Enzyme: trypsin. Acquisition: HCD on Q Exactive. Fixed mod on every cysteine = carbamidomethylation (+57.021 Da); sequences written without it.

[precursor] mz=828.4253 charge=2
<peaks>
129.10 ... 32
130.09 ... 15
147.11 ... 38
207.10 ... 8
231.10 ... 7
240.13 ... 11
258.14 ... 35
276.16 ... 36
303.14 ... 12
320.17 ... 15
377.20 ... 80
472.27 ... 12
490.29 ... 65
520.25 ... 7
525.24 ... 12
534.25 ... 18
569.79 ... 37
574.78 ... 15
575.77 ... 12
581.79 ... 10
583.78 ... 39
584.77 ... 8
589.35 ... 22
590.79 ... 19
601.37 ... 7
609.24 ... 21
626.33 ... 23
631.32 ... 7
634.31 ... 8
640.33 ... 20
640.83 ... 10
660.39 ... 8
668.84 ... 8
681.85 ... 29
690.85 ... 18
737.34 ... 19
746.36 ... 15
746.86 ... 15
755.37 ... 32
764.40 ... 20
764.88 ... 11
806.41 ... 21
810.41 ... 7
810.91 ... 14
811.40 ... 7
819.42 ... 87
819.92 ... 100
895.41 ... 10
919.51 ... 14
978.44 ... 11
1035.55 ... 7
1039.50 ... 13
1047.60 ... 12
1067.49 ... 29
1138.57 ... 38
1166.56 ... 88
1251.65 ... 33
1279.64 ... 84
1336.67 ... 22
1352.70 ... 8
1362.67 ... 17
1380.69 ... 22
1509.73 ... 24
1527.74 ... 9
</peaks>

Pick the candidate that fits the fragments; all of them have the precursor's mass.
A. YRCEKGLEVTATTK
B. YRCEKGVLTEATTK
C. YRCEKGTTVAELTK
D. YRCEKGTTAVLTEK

The answer is D.

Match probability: 99%
Annotation: 129.10 [y1-H2O], 130.09 [y1-NH3], 147.11 [y1], 231.10 [int TE], 258.14 [y2-H2O], 276.16 [y2], 303.14 [b2-NH3], 320.17 [b2], 377.20 [y3], 472.27 [y4-H2O], 490.29 [y4], 525.24 [b9-H2O 2+], 534.25 [b9 2+], 574.78 [b10-H2O 2+], 583.78 [b10 2+], 589.35 [y5], 609.24 [b4], 631.32 [b11-H2O 2+], 640.33 [b11 2+], 660.39 [y6], 668.84 [y12 2+], 681.85 [b12-H2O 2+], 690.85 [b12 2+], 737.34 [b5], 746.36 [b13-H2O 2+], 746.86 [b13-NH3 2+], 755.37 [b13 2+], 819.42 [precursor-H2O 2+], 819.92 [precursor-NH3 2+], 895.41 [b7], 919.51 [y9], 978.44 [b8-H2O], 1039.50 [a9], 1047.60 [y10], 1067.49 [b9], 1138.57 [a10], 1166.56 [b10], 1251.65 [a11], 1279.64 [b11], 1336.67 [y12], 1352.70 [a12], 1362.67 [b12-H2O], 1380.69 [b12], 1509.73 [b13]